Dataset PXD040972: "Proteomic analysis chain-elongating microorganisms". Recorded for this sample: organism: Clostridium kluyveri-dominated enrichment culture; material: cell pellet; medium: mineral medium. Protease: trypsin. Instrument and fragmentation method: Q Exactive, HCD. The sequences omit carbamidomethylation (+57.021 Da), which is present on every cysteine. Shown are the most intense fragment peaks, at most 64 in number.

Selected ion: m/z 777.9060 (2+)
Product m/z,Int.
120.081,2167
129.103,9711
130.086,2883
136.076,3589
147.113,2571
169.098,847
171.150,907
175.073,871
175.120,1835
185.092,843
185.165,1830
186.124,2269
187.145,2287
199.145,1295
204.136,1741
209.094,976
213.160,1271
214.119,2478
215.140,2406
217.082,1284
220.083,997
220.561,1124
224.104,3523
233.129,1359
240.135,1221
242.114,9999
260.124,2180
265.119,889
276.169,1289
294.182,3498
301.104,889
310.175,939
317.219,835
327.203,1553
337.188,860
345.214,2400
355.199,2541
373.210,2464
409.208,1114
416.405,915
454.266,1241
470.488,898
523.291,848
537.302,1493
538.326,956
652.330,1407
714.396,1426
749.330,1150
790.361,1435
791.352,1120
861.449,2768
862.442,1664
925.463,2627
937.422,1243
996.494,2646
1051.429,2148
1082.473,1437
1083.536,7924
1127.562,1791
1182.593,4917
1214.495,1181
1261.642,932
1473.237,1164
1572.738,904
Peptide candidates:
1. GTTLVSASSVDKDFK: 99%
PTMs: none
Chemical formula: C67H111N17O25
Calculated monoisotopic mass: 1553.7937 Da
Matched intensity: 57%
Backbone bonds with an ion: 10 of 14
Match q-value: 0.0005
Peak identities: 120.081 is imm F | 129.103 is y1-H2O | 130.086 is y1-NH3 | 147.113 is y1 | 175.073 is int SS | 185.165 is int LV-CO | 187.145 is int TL-CO | 213.160 is int LV | 215.140 is int TL | 242.114 is b3-H2O | 260.124 is b3 | 276.169 is y2-H2O | 294.182 is y2 | 345.214 is a4 | 355.199 is b4-H2O | 373.210 is b4 | 409.208 is y3 | 454.266 is b5-H2O | 537.302 is y4 | 652.330 is y5 | 925.463 is y8 | 996.494 is y9 | 1083.536 is y10 | 1182.593 is y11 | 1261.642 is b13